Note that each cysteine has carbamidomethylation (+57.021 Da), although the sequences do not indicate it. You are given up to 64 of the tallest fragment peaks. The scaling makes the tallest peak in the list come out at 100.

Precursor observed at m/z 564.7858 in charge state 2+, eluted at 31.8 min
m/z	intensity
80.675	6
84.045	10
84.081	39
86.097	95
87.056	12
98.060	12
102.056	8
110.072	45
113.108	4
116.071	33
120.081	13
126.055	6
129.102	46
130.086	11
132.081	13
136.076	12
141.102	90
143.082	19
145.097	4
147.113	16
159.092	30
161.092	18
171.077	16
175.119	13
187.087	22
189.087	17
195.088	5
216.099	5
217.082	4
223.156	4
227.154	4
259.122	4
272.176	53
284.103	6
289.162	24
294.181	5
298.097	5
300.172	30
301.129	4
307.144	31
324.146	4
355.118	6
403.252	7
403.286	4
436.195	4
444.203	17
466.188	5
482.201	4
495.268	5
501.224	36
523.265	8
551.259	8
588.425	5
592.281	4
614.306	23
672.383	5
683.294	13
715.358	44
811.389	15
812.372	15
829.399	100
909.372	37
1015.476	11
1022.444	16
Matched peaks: 147.113 is y1 +K; 307.144 is y2 +C; 444.203 is y3 +H; 501.224 is y4 +G; 614.306 is y5 +L; 715.358 is y6 +T; 829.399 is y7 +N; 1015.476 is y8 +W; 300.172 is b2 +LW; 129.102 is y1-H2O; 130.086 is y1-NH3; 811.389 is y7-H2O; 812.372 is y7-NH3; 272.176 is a2; 195.088 is int GH; 216.099 is int NT; 298.097 is int HC; 301.129 is int WN; 355.118 is int GHC; 84.081 is imm. K-NH3; 86.097 is imm. L/I; 87.056 is imm. N; 110.072 is imm. H; 159.092 is imm. W
Putative peptide: LWNTLGHCK
Certainty: 99%
PTMs: only the fixed ones
Bonds covered: 8 of 8
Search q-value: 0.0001
Precursor neutral mass: 1127.557 Da
Order taken from the database: none

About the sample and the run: Sample species: Schistosoma mansoni. The sample: material: esophageal fragment; time: adult, 45 days after mouse infection. The peptides come from proteins digested with trypsin.